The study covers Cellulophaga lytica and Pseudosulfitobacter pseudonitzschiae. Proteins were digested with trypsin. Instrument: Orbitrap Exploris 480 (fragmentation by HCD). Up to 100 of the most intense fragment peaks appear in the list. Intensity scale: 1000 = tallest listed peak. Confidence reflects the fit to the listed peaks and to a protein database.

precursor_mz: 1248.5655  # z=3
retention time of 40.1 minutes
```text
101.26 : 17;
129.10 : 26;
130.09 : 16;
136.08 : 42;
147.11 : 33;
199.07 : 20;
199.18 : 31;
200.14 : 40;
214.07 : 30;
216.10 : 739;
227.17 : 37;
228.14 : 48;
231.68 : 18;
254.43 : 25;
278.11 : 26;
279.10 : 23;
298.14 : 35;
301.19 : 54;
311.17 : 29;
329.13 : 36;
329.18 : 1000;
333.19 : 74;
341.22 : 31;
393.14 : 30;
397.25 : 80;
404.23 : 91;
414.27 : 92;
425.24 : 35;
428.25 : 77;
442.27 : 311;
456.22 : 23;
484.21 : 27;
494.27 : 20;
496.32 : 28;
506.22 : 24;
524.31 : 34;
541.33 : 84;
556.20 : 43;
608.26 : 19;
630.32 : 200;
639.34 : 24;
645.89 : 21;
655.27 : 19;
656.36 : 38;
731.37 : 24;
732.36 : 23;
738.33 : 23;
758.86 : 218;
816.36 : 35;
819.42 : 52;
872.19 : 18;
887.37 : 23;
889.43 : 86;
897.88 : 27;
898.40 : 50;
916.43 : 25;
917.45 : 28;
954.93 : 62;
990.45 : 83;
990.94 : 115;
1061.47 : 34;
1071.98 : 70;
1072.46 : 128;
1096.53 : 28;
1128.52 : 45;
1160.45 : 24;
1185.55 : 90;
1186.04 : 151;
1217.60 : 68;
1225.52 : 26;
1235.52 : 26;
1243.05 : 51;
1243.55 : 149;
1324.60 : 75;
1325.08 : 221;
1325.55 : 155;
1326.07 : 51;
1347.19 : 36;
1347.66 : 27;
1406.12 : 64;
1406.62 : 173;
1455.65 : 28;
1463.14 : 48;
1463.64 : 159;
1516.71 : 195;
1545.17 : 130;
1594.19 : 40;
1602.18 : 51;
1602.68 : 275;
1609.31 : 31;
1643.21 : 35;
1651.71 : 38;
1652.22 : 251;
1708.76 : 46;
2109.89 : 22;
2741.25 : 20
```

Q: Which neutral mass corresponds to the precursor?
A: Result 3742.675 Da; calc: (m/z − 1.00728) × 3.

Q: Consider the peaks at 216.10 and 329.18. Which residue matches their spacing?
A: Subtraction gives 113.08, which matches the residue mass of leucine or isoleucine (L/I) (113.08).

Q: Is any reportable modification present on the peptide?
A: Modifications to report: none.

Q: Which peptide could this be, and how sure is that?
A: {"TNLIVDYNYYDNLYANYDPSDRGDASTPEAWK": "99%"}

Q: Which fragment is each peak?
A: 129.10: y1-H2O, 130.09: y1-NH3, 136.08: Imm-Y, 147.11: y1, 199.07: b2-NH3, 199.18: int LI-CO, 200.14: int NL-CO, 216.10: b2, 227.17: int LI, 228.14: int NL, 278.11: int YN, 279.10: int DY, 301.19: a3, 311.17: b3-H2O, 329.18: b3, 333.19: y2, 341.22: int NLI, 393.14: int DYN, 404.23: y3, 414.27: a4, 425.24: b4-NH3, 442.27: b4, 456.22: int PSDR, 524.31: b5-NH3, 541.33: b5, 556.20: int DYNY, 630.32: y5, 639.34: b6-NH3, 656.36: b6, 731.37: y6, 758.86: y14^2+, 816.36: y15^2+, 819.42: b7, 889.43: y8, 916.43: b8-NH3, 954.93: y17^2+, 990.45: y18^2+, 990.94: y18^2+ M+1, 1071.98: y19^2+, 1096.53: b9, 1128.52: y20^2+, 1185.55: y21^2+, 1186.04: y21^2+ M+1, 1217.60: y11, 1243.05: y22^2+, 1324.60: y23^2+, 1406.12: y24^2+, 1406.62: y24^2+ M+1, 1463.14: y25^2+, 1463.64: b25^2+, 1516.71: y14, 1602.18: y27^2+, 1643.21: y28-NH3^2+, 1651.71: y28^2+

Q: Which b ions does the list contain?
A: b2, b3, b4, b5, b6, b7, b9 and b25.

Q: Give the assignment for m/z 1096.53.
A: You are looking at b9 at m/z 1096.53, which corresponds to the first 9 residues (TNLIVDYNY), charge 1+.

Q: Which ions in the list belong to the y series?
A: y1, y2, y3, y5, y6, y8, y11, y14, y15, y17, y18, y19, y20, y21, y22, y23, y24, y25, y27 and y28.